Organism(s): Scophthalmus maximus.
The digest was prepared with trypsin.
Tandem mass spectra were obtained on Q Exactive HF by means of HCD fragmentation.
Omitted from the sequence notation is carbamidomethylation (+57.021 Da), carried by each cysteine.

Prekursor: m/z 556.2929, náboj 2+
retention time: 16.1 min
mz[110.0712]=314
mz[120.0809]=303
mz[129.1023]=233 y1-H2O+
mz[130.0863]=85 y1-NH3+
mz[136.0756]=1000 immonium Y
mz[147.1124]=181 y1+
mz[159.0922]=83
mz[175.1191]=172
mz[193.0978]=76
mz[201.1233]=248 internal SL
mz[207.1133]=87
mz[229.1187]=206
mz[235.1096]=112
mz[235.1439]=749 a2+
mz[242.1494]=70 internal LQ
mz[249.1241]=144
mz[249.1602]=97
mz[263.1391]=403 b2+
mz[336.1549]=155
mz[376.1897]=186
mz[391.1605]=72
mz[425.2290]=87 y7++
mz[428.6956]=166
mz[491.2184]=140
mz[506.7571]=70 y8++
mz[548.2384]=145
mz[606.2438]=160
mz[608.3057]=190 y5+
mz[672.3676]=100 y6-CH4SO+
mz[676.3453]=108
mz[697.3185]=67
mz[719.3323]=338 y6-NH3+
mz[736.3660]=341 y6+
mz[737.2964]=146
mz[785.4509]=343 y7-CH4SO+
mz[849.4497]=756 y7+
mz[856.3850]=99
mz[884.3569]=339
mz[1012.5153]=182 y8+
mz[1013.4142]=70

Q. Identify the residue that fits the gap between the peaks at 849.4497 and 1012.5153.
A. The spacing comes out at 163.0656. That corresponds to tyrosine (Y), residue mass 163.0633.

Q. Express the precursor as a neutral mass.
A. Neutral mass: 1110.571 Da; formula: (m/z − 1.00728) × 2.

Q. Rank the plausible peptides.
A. VYLQM[+15.9949]NSLK (confidence 99%)
Further peaks fit a co-eluting peptide: VEFMDDSNR/2 at m/z 556.74, with 175.1191 (y1+), 229.1187 (b2+), 376.1897 (b3+), 491.2184 (y4+), 606.2438 (y5+), 884.3569 (y7+)